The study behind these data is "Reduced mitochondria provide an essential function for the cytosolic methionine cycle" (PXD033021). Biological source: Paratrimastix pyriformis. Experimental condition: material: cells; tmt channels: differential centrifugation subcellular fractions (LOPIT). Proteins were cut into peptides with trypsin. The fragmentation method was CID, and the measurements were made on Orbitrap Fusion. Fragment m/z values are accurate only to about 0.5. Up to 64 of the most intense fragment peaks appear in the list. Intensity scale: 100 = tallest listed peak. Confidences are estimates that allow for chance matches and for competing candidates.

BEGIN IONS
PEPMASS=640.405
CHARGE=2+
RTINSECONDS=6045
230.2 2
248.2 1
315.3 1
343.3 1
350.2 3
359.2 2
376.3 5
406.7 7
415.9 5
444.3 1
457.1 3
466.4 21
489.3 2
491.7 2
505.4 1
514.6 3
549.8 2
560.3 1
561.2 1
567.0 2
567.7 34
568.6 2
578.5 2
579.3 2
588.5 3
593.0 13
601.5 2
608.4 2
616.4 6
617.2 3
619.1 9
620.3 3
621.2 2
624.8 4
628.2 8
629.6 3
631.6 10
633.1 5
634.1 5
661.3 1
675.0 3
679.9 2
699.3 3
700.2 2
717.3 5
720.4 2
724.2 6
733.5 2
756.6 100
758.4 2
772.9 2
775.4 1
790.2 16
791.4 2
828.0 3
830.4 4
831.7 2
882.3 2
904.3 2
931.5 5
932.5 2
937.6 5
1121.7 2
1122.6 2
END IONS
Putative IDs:
1. (+229.16)-IFETAIK(+229.16) | probable, 90%
Modified residues: a TMT 6/10/11-plex tag on the N-terminus and a TMT 6/10/11-plex tag on K7
Theoretical neutral mass: 1278.7953 Da
Intensity explained: 14%
Backbone bonds with an ion: 6 of 6
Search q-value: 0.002
Protein match: Rho-related protein racB (PAPYR_7074, A0ABQ8UFD9)
Residues: 159-165
Taxon: Paratrimastix pyriformis
Assignments: y1 = 376.3 | y2 = 489.3 | b3 = 619.1 | b3 M+1 = 620.3 | p-H2O(2+) = 631.6 | b4 = 720.4 | y5 = 790.2 | y6 = 937.6